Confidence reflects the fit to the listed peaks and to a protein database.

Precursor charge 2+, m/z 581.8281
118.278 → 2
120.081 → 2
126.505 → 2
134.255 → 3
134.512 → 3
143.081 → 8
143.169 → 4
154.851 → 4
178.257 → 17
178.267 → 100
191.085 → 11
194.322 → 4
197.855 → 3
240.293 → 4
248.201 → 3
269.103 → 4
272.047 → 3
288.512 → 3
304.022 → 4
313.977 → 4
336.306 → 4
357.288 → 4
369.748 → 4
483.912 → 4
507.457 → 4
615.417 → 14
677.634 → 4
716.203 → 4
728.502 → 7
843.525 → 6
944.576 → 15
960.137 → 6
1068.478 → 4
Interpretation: SMTDILTLLR
Confidence: 0.90
Other candidates: none in contention
Modified residues: none; Elemental formula: C50H91N13O16S; Mass error: -0.9 ppm; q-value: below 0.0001; Protein: KIAA1217 (KIAA1217, A0A2I3MMC1); Position in protein: 855-864
Annotated peaks:
191.085	a2
615.417	y5
728.502	y6
843.525	y7
944.576	y8

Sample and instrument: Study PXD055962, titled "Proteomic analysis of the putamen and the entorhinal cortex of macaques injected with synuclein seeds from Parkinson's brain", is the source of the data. Conditions of this sample: organism: Papio (baboon). Proteolysis: trypsin. Peptides were fragmented with HCD and the spectra were recorded on Orbitrap Fusion Lumos.